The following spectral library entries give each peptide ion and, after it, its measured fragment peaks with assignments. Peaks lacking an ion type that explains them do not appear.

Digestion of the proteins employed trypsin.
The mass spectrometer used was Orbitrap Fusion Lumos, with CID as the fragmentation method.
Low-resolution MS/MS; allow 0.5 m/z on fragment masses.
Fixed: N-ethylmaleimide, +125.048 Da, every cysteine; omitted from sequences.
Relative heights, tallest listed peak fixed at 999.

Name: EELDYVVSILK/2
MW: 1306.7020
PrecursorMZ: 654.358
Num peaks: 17
260.19 91 y2
373.22 85 y3
460.17 999 y4
469.04 437 b4-H2O or y8++
525.12 160 y9++
541.14 78 y5-H2O
559.18 854 y5
632.12 616 b5-H2O
645.14 188 precursor-H2O++
658.19 579 y6
731.20 823 b6-H2O
821.29 516 y7
830.11 513 b7-H2O
848.17 103 b7
936.33 357 y8
1049.56 208 y9
1143.37 140 b10-H2O
Confidence in the match: firm